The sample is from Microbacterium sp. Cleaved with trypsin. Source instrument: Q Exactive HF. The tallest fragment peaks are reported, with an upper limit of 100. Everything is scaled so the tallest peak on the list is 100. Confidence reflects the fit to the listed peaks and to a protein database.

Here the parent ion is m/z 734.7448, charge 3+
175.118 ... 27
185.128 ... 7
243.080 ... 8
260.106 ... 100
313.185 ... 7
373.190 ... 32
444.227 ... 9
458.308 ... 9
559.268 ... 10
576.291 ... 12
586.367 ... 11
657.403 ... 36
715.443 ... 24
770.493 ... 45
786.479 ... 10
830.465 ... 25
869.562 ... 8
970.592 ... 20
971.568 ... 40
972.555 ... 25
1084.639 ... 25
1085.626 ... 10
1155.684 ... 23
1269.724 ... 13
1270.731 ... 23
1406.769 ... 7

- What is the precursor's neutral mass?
  Take the m/z, subtract 1.00728, multiply what remains by 3, and you get 2201.213 Da.

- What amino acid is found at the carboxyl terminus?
  Arginine, symbol R.

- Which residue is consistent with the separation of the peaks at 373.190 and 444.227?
  Spacing 71.037 -> alanine (A), residue mass 71.037.

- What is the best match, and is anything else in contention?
  MQLAVPGVHNAINAAGAVTVLR (prob. 0.99)

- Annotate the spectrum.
  175.118 = y1+, 715.443 = y7+, 786.479 = y8+, 971.568 = y10+, 1084.639 = y11+, 1155.684 = y12+, 1269.724 = y13+, 1406.769 = y14+, 830.465 = y17++, 260.106 = b2+, 373.190 = b3+, 444.227 = b4+, 243.080 = b2-NH3+, 185.128 = int LA, 313.185 = int QLA, 576.291 = int PGVHNA
Likely interfering peptide: KTDDVAGDGTTTATVLAQALVR [z=3] - 458.308 = y4+, 559.268 = b5+, 586.367 = y5+, 657.403 = y6+